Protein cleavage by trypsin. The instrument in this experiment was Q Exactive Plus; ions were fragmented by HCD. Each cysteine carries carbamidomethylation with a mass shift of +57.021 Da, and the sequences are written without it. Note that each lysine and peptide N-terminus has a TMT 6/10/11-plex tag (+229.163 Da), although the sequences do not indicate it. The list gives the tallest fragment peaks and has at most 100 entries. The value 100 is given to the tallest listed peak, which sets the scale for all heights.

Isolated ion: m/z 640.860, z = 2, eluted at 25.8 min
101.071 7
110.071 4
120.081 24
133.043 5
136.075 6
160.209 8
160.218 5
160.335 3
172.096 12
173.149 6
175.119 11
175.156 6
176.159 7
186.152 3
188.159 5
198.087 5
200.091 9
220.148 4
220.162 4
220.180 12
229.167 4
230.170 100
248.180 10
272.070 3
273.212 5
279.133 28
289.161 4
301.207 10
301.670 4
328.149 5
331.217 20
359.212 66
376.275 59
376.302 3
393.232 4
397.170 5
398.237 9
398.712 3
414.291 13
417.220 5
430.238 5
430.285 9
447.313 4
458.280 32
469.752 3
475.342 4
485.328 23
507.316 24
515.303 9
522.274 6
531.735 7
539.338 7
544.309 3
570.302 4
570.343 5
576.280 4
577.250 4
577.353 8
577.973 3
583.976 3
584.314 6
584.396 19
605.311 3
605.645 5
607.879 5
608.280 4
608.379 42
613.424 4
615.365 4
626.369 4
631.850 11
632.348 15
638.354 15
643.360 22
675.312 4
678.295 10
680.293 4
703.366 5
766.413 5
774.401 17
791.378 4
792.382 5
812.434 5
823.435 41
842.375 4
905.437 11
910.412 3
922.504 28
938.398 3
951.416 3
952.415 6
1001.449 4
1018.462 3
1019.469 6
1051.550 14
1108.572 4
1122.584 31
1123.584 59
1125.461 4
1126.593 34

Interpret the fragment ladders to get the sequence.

From precursor m/z 640.860 and charge 2+, the neutral mass comes to 1279.705 Da.

Stepping through the y ions from the C-terminus, beginning from water plus a proton (19.018):
y1 376.275: +357.257 = K(+229.16)
y2 507.316: +131.041 = M
y3 638.354: +131.038 = M
y4 766.413: +128.059 = Q
y5 823.435: +57.022 = G
y6 922.504: +99.069 = V
Final y -> MH+: 358.21 = E with the terminal +229.16

b series (read from the N-terminus; start 1.007, a proton):
b1 359.212: +358.205 = E with the terminal +229.16
b2 458.280: +99.068 = V
b3 515.303: +57.023 = G
b4 643.360: +128.057 = Q
b5 774.401: +131.041 = M
b6 905.437: +131.036 = M
Last b -> MH+ - H2O (whole peptide): 357.27 = K(+229.16)

EVGQMMK matches; calculated mass 1279.703 Da.

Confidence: 0.99
Labelled peaks: 101.071 [imm Q], 230.170 [tag ion], 331.217 [a1], 359.212 [b1], 376.275 [y1], 430.285 [a2], 458.280 [b2], 507.316 [y2], 515.303 [b3], 615.365 [a4], 631.850 [precursor-H2O++], 632.348 [precursor-NH3++], 638.354 [y3], 643.360 [b4], 766.413 [y4], 774.401 [b5], 823.435 [y5], 905.437 [b6], 922.504 [y6]